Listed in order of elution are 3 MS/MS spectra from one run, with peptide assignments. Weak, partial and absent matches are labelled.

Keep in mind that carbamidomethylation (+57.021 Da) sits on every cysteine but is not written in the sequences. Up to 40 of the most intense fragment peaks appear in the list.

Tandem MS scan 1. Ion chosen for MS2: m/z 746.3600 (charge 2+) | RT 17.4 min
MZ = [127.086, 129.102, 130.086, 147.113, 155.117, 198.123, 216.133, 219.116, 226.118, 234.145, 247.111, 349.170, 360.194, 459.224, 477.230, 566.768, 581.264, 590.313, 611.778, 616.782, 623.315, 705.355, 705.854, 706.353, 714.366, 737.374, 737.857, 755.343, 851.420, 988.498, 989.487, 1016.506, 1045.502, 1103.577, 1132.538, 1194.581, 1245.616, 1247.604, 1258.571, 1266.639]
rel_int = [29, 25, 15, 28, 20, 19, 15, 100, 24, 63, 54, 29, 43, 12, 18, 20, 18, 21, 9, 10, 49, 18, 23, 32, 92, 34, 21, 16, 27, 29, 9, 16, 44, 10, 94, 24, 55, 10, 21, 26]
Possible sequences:
  M(ox)VLSGHNFLQDSK, good
Modifications: oxidation on M1 | Chemical formula: C64H102N18O21S | Mass error: -8.9 ppm | Observed mass: 1490.705 Da
Marked peaks:
219.116,a_2
1132.538,y_10
714.366,precursor-CH4SO²⁺
234.145,y_2
1245.616,y_11
247.111,b_2
623.315,y_11²⁺
1045.502,y_9
360.194,b_3
737.374,y_6
988.498,y_8
349.170,y_3
147.113,y_1
851.420,y_7
129.102,y_1-H2O
1194.581,b_11-CH4SO
590.313,y_5
1258.571,b_11
737.857,precursor-NH3²⁺
566.768,y_10²⁺
477.230,y_4
755.343,b_7
216.133,y_2-H2O
130.086,y_1-NH3
459.224,y_4-H2O

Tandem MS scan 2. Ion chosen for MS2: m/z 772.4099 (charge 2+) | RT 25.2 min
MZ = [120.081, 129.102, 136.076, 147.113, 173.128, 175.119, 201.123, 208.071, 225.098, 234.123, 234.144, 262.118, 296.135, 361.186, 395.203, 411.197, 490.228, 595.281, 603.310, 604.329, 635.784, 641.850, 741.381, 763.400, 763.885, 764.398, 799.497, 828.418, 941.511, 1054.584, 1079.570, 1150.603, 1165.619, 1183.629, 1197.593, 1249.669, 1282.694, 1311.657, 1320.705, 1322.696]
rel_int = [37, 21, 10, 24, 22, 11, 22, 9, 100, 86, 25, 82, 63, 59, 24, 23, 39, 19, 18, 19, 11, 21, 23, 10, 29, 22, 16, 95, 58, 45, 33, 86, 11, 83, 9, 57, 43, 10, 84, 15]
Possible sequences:
  NFVELISHQ(deam)QLSK, tentative
  NFVELISHQQ(deam)LSK, tentative
Observed mass: 1542.805 Da
Marked peaks (first sequence):
225.098,internal-SH
828.418,y_7
234.123,a_2
1183.629,y_10
262.118,b_2
361.186,b_3
941.511,y_8
1054.584,y_9
1282.694,y_11
490.228,b_4
120.081,imm(F)
234.144,y_2
147.113,y_1
741.381,y_6
201.123,internal-IS
173.128,internal-IS-CO
641.850,y_11²⁺
129.102,y_1-H2O
604.329,y_5
603.310,b_5
1165.619,y_10-H2O
763.400,precursor-H2O²⁺
1197.593,b_10

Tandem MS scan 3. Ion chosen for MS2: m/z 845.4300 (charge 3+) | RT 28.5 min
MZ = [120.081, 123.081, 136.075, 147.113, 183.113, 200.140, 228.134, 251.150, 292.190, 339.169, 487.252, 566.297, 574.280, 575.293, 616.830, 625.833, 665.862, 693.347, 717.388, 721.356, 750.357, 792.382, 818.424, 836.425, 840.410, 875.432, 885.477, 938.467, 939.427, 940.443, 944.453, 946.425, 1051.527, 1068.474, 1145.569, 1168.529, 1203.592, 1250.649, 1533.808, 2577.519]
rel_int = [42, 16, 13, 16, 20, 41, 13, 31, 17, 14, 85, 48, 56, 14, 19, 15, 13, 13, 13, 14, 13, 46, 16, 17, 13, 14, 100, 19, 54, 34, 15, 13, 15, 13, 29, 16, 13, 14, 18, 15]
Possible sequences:
  QVQNLVFHSLTVTQM(ox)AFSPNEK, good
Modifications: oxidation on M15 | Chemical formula: C112H176N30O35S | Mass error: +1.8 ppm | Observed mass: 2533.268 Da
Marked peaks:
487.252,y_4
574.280,y_5
939.427,y_8
566.297,b_5-NH3
792.382,y_7
120.081,imm(F)
200.140,a_2
1145.569,y_20-NH3²⁺
1168.529,y_10
147.113,y_1
625.833,b_11-NH3²⁺
339.169,b_3-NH3
721.356,y_6
1250.649,b_11-NH3
228.134,b_2
1203.592,y_21²⁺

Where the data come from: Sample species: Homo sapiens. Sample conditions: run type: fraction series; strain: HEK293; material: cells; fraction: 14. The protease here was trypsin. Fragmentation technique: HCD.